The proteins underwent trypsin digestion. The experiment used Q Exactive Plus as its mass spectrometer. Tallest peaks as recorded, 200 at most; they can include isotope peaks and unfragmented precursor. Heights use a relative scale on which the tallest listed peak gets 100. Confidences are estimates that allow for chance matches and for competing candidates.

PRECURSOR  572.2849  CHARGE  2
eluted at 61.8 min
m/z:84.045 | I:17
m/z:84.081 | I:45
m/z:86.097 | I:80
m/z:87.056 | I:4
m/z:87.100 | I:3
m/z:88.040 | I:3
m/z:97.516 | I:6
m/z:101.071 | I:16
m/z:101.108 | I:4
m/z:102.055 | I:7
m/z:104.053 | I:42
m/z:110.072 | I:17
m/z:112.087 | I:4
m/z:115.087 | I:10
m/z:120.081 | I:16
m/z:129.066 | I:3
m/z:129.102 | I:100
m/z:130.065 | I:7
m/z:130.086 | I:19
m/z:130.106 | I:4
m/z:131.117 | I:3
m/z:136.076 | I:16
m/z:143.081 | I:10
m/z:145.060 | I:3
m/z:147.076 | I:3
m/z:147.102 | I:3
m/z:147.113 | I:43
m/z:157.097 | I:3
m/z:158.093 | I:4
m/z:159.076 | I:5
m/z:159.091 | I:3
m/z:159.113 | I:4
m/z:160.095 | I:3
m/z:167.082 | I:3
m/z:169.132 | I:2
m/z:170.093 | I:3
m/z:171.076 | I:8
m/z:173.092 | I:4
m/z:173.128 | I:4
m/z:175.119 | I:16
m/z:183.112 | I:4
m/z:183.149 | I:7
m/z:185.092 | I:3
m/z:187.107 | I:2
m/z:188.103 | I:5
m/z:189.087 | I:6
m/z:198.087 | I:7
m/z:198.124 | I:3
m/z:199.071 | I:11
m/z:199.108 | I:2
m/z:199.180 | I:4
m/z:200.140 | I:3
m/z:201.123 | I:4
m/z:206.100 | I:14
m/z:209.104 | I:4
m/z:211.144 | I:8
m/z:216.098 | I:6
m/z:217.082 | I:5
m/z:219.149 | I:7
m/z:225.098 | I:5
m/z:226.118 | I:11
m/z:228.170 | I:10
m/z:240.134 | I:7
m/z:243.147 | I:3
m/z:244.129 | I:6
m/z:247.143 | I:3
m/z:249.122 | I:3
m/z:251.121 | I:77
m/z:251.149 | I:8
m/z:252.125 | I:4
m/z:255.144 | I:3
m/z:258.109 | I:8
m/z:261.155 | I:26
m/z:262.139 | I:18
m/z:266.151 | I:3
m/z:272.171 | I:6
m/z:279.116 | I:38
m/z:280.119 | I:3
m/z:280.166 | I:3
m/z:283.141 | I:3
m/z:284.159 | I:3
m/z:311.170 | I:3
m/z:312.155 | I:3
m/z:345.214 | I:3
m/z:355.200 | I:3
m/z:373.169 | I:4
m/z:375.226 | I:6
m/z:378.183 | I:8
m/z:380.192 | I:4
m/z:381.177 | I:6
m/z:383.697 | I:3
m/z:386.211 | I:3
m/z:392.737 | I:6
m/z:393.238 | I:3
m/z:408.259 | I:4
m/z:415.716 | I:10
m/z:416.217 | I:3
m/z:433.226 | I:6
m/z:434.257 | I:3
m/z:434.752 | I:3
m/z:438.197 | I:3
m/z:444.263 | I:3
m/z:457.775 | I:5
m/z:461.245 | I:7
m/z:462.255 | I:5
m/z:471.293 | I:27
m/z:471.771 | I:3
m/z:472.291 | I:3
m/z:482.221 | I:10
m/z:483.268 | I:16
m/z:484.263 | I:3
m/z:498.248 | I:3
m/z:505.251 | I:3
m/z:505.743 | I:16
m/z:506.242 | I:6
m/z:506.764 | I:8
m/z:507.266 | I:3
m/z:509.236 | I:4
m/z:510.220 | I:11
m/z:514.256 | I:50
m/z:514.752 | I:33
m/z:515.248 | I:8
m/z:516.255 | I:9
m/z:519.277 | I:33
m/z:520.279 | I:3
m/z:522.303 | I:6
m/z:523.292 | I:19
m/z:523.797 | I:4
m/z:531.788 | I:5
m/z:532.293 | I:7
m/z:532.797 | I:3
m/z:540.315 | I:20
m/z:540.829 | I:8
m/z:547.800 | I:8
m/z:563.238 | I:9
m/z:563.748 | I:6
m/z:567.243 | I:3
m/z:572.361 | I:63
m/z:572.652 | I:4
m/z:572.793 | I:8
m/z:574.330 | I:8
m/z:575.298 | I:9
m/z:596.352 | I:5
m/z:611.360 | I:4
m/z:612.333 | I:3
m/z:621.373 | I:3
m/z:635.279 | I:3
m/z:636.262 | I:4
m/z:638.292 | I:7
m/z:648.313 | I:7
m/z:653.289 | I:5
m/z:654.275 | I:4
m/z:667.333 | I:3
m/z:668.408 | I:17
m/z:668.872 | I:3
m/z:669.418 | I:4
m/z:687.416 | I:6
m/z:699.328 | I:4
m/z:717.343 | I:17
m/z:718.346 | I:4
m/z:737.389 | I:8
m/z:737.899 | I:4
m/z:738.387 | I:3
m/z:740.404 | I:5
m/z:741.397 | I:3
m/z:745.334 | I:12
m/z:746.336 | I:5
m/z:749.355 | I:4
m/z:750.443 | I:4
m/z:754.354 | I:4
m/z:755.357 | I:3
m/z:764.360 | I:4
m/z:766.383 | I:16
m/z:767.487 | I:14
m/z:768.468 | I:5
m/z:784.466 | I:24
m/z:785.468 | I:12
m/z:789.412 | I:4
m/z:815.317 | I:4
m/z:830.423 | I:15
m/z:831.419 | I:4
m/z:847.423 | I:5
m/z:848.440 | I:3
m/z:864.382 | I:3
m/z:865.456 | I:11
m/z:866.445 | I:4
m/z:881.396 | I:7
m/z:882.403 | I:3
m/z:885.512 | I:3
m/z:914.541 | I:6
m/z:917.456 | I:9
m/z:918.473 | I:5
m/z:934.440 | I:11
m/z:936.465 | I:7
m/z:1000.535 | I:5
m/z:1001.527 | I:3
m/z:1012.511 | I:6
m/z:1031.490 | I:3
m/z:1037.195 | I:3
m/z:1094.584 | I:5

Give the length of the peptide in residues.
It has 9 residues.

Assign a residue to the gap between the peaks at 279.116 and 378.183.
Difference 99.067, in line with valine (V) (residue mass 99.068).

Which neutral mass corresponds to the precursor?
The value is 1142.555 Da, the product of (m/z − 1.00728) and 2.

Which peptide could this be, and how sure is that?
MFVKS(+79.97)PLNK
Match confidence: 0.99

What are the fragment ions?
m/z 147.113: y1
m/z 261.155: y2
m/z 471.293: y4
m/z 638.292: y5
m/z 766.383: y6
m/z 383.697: y6 2+
m/z 865.456: y7
m/z 433.226: y7 2+
m/z 1012.511: y8
m/z 506.764: y8 2+
m/z 279.116: b2
m/z 378.183: b3
m/z 129.102: y1-H2O
m/z 130.086: y1-NH3
m/z 243.147: y2-H2O
m/z 244.129: y2-NH3
m/z 540.315: y5-H3PO4
m/z 668.408: y6-H3PO4
m/z 749.355: y6-NH3
m/z 914.541: y8-H3PO4
m/z 457.775: y8-H3PO4 2+
m/z 498.248: y8-NH3 2+
m/z 575.298: b5-H3PO4
m/z 251.121: a2
m/z 523.292: prec-H3PO4 2+
m/z 84.081: immonium K-NH3
m/z 86.097: immonium L/I
m/z 87.056: immonium N
m/z 101.108: immonium K
m/z 104.053: immonium M
m/z 120.081: immonium F
m/z 87.100: immonium L/I isotope
m/z 130.106: y1-H2O isotope
m/z 252.125: a2 isotope
m/z 280.119: b2 isotope
m/z 472.291: y4 isotope
m/z 507.266: y8 2+ isotope
m/z 523.797: prec-H3PO4 2+ isotope

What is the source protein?
Protein REDUCED CHLOROPLAST COVERAGE 2 (REC2, F4JKH6), residues 1316 to 1324; it is shared, with other genes numbering 4.

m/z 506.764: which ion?
m/z 506.764 is assigned as y8 2+, that is, the last 8 residues (FVKSPLNK), charge 2+.